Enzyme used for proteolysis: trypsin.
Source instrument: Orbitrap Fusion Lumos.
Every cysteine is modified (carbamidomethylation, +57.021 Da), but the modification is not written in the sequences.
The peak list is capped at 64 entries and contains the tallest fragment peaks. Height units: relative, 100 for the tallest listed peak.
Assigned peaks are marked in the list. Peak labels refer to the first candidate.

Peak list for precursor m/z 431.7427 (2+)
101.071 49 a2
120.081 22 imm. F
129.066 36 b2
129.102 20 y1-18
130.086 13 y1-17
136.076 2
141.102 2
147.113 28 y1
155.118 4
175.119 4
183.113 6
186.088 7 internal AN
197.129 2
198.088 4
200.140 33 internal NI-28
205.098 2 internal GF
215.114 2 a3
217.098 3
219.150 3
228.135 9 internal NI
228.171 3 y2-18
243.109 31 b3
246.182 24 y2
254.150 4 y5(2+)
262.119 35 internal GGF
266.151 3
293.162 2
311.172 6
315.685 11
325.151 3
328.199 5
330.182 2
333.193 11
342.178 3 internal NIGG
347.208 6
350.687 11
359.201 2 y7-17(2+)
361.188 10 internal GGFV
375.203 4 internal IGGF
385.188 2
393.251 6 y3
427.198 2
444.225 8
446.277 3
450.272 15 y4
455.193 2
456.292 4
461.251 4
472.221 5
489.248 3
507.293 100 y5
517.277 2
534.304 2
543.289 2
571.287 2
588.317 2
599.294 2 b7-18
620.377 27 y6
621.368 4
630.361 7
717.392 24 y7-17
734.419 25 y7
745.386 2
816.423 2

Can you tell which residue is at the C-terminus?
K = lysine.

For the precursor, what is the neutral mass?
It comes to 861.471 Da, via (m/z − 1.00728) × 2.

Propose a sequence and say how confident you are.
GANIGGFVK - 0.99

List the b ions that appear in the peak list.
b2 and b3.

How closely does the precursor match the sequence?
The theoretical value, m/z 431.7427, yields a relative error of 0.0 ppm.